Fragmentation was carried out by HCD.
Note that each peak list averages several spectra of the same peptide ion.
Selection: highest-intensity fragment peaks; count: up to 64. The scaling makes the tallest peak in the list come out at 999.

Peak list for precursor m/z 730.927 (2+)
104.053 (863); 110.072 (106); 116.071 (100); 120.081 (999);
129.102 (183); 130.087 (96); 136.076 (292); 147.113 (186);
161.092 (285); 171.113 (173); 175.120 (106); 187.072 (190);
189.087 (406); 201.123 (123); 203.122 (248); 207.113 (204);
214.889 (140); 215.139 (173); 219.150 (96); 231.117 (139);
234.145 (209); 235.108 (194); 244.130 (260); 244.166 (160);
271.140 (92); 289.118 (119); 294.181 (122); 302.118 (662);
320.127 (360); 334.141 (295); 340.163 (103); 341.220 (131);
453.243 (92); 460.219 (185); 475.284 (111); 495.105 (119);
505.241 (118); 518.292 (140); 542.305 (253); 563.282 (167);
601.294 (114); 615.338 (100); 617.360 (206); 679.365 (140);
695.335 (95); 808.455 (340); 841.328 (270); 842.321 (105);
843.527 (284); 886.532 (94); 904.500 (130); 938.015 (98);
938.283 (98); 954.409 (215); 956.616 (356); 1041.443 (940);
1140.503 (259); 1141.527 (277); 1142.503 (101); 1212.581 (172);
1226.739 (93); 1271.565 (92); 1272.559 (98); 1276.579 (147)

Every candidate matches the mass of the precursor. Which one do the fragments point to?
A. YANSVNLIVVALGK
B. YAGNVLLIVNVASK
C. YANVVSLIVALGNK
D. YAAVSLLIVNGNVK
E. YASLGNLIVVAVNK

(B)
The matched b and y ions number 3 for A, 9 for B, 3 for C, 3 for D and 3 for E.

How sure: almost certain
Fragment assignments: 147.113 y1; 234.145 y2; 518.292 y5; 617.360 y6; 843.527 y8; 956.616 y9; 1226.739 y12; 235.108 b2; 505.241 b5; 129.102 y1-H2O; 130.087 y1-NH3; 601.294 b6-NH3; 207.113 a2; 136.076 imm Y